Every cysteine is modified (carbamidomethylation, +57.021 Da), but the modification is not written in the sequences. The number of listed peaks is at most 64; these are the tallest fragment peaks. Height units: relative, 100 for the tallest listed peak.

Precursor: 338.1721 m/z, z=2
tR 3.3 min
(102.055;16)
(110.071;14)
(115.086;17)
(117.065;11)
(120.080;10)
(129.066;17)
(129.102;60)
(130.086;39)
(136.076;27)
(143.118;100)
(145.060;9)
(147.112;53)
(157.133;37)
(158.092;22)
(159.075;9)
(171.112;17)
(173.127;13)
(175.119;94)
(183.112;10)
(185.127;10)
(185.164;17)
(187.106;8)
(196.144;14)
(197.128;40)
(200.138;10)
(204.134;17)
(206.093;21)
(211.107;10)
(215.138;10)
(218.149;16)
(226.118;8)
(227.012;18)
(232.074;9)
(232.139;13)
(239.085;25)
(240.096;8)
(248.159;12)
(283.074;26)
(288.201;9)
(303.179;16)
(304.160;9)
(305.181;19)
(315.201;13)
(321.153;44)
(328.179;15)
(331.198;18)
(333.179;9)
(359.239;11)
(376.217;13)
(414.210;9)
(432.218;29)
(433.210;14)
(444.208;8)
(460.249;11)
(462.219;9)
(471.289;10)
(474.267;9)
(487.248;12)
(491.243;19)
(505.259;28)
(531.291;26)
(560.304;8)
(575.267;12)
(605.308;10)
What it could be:
* IGGSEGR: 0.35
* GSGDAIR: 0.35
More than one peptide fits the precursor and some of the fragments.
Neutral mass: 674.330 Da
Explained peaks, assuming the first: {"a2": 143.118, "y1": 175.119, "y1-NH3": 158.092, "b2": 171.112, "imm E": 102.055, "y2": 232.139, "a3": 200.138, "b5": 444.208}

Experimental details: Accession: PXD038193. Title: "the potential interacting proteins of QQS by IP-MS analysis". The origin of the sample is Arabidopsis thaliana. Sample conditions: material: anthers; time: flower stage 12-15; genotype: QQS overexpression (35S:QQS-GFP); extract: anti-GFP immunoprecipitation. Proteolysis: trypsin. The instrument was LTQ, and the fragmentation method was HCD.